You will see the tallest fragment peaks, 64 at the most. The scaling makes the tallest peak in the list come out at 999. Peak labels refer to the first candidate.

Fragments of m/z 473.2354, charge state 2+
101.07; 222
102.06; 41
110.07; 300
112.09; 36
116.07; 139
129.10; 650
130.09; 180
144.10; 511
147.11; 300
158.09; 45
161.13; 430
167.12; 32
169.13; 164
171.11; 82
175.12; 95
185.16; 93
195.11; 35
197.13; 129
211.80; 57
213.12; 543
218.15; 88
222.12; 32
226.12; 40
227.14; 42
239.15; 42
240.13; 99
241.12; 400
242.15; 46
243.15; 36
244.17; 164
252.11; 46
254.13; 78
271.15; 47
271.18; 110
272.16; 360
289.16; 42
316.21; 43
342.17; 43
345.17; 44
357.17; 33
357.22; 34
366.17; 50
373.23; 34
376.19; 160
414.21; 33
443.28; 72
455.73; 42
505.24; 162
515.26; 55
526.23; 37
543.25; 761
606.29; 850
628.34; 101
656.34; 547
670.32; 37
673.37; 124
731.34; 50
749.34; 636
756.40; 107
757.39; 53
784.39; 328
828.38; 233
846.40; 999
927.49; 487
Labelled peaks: y1 +R at 175.12 | y3 +GG at 289.16 | y4 +S at 376.19 | y5 +E at 505.24 | y6 +T at 606.29 | y7 +E[Methyl] at 749.34 | y8 +P at 846.40 | b2 +VP at 197.13 | y1-NH3 at 158.09 | y3-H2O at 271.15 | y7-H2O²⁺ at 366.17 | y8-H2O at 828.38 | a2 at 169.13 | internal PE[Methyl]T at 342.17 | immonium E at 102.06 | immonium R-NH3 at 112.09
Top candidate: VPE[Methyl]TESGGR
Conf.: 0.90
Modifications: methylation on E3
Explained intensity: 31%
Cleavages seen: 7 of 8
Protein: Peptide chain release factor 1 (prfA, P45872)
Protein positions: 186-194
Neutral mass: 944.456 Da
Residues whose order the peaks leave open: none

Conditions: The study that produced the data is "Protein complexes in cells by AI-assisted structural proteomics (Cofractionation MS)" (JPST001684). The sample was taken from Bacillus subtilis subsp. subtilis str. 168. The protease here was trypsin. The mass spectrometer used for acquisition was Q Exactive.